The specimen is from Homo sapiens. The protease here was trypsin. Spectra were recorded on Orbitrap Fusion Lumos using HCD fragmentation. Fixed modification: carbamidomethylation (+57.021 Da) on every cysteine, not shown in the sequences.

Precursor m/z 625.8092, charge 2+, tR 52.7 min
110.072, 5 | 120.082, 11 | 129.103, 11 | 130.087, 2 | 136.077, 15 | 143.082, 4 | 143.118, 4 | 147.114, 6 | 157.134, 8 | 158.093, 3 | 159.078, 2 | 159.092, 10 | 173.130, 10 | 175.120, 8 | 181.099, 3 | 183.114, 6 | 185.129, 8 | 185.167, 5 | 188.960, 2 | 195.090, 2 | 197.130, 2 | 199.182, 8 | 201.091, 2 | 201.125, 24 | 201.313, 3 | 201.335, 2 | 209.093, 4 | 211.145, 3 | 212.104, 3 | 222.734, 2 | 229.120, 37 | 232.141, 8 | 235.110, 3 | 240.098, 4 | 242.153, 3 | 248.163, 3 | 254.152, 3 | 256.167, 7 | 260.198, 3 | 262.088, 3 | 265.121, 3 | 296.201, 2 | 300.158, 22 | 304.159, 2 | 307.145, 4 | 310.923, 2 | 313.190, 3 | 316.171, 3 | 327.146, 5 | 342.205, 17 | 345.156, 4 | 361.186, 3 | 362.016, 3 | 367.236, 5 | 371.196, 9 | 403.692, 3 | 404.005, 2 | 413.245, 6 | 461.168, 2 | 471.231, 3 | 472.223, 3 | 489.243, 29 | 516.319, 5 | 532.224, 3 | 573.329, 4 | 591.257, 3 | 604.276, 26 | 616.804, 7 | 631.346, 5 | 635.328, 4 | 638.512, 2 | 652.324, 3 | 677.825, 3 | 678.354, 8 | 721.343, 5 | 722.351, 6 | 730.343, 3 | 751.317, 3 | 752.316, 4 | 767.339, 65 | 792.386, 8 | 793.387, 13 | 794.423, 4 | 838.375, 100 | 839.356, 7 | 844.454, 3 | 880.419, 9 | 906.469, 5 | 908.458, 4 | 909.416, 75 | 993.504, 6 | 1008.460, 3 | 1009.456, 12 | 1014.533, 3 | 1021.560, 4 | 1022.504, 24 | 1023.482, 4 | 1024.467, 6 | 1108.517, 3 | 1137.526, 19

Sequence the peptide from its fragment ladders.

With a charge of 2+, the precursor at m/z 625.8092 amounts to 1249.604 Da as a neutral molecule.

y ions in order from the C-terminus, measured from water plus a proton (19.018):
y1 175.120: +156.102 = R
y2 232.141: +57.021 = G
y3 361.186: +129.045 = E
y4 489.243: +128.057 = Q
y5 604.276: +115.033 = D
y6 767.339: +163.063 = Y
y7 838.375: +71.036 = A
y8 909.416: +71.041 = A
y9 1022.504: +113.088 = L/I
y10 1137.526: +115.022 = D
MH+ exceeds the last y ion by 113.09, corresponding to L/I

b-ion ladder, read starting at the N-terminus, from a single proton (1.007):
b2 229.120: +228.113 = a gap consistent with D + L/I, or E + V, or M + P
b3 342.205: +113.085 = L/I
b4 413.245: +71.040 = A

We match the spectrum to LDLAAYDQEGR, calculated mass 1249.594 Da. The steps do not tell L from I, so the letters chosen there are not shown by the ladders.

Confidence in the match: near certain
Peaks accounted for: 175.120 -> y1; 232.141 -> y2; 361.186 -> y3; 489.243 -> y4; 604.276 -> y5; 767.339 -> y6; 838.375 -> y7; 909.416 -> y8; 1022.504 -> y9; 1137.526 -> y10; 229.120 -> b2; 342.205 -> b3; 413.245 -> b4; 158.093 -> y1-NH3; 471.231 -> y4-H2O; 472.223 -> y4-NH3; 201.125 -> a2; 616.804 -> precursor-H2O++; 143.082 -> AA internal; 157.134 -> LA-CO internal; 185.129 -> LA internal; 235.110 -> AY internal; 256.167 -> LAA internal; 300.158 -> DLA internal; 371.196 -> DLAA internal; 136.077 -> imm. Y